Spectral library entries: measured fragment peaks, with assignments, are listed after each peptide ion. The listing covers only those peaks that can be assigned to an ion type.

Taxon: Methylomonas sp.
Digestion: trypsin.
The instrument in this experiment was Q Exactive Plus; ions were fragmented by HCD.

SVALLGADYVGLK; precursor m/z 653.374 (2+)
129.103 127 y(1)-H2O
130.086 54 y(1)-NH3
136.076 167 immonium Y
143.118 239 int. VA-CO
147.113 169 y(1)
157.134 213 int. AL-CO
159.113 752 a(2)
171.113 65 int. VA
185.129 162 int. AL
187.108 818 b(2)
199.180 76 int. LL-CO
227.175 54 int. LL
240.134 68 b(3)-H2O
242.186 102 y(2)-H2O
244.093 58 int. GAD
251.103 98 int. DY-CO
258.145 999 b(3)
260.197 61 y(2)
279.096 60 int. DY
317.219 340 y(3)
343.235 116 a(4)
353.220 69 b(4)-H2O
357.177 53 int. LGAD
371.230 167 b(4)
407.156 74 int. GADY
416.287 176 y(4)
579.350 192 y(5)
694.380 68 y(6)
765.413 143 y(7)
822.436 728 y(8)
935.519 341 y(9)
1048.603 77 y(10)
1119.648 108 y(11)
Confidence: very high

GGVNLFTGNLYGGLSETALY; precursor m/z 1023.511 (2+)
120.081 313 immonium F
136.076 524 immonium Y
157.134 340 int. AL-CO
173.093 315 int. TA
182.081 646 y(1)
185.129 334 int. AL
189.087 167 int. SE-CO
199.071 192 int. SE-H2O
200.139 333 int. NL-CO
214.119 494 b(3)
217.081 268 int. SE
228.135 416 int. NL
285.155 144 int. GNL
286.176 139 int. TAL
295.165 957 y(2)
300.119 999 int. SET-H2O
315.166 136 int. GGLS
318.129 194 int. SET
328.162 359 b(4)
375.203 155 int. NLF
386.202 141 int. TGNL
389.168 133 int. SETA
413.251 374 a(5)
424.218 358 b(5)-NH3
441.246 577 b(5)
571.289 222 b(6)-NH3
588.314 339 b(6)
672.335 159 b(7)-NH3
689.358 206 b(7)
843.399 180 b(9)-NH3
956.481 348 b(10)-NH3
973.511 297 b(10)
1119.543 160 b(11)-NH3
1136.575 169 b(11)
1233.598 225 b(13)-NH3
1250.617 261 b(13)
Confidence: very high